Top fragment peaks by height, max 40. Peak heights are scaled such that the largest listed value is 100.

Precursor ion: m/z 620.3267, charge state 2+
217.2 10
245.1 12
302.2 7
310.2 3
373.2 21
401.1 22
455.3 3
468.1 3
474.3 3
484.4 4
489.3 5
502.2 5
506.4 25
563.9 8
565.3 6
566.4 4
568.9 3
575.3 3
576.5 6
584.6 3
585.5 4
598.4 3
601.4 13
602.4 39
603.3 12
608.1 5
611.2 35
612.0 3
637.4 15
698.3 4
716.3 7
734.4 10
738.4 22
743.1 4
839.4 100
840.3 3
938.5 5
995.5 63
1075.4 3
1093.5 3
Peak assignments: y7 839.4, y9 995.5, precursor-H2O++ 611.2, y4 506.4, b4 401.1, y6 738.4, a4 373.2, y5 637.4, b6 603.3, b2 245.1, a2 217.2, b7 734.4, y10++ 563.9, b7-H2O 716.3, b3 302.2, b5 502.2, y8 938.5, b6-H2O 585.5, b5-H2O 484.4, a6 575.3, y7 M+1 840.3, a5 474.3, y2 310.2, b10 1093.5
Putative IDs: {"LMGVTTMPVYK": "99%"}
Chemical formula: C56H94N12O15S2
Precursor error: -1.2 ppm
Cleavages seen: 9 of 10
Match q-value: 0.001

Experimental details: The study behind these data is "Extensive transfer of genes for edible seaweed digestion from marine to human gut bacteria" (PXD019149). Species sampled: Bacteroides thetaiotaomicron. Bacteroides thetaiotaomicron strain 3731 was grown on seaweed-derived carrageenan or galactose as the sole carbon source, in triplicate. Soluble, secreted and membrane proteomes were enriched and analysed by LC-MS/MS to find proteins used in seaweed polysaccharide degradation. Experimental condition: strain: 3731. The digesting enzyme was trypsin. The data come from LTQ Orbitrap Classic. Fragment masses are of low resolution, good to about 0.5 m/z.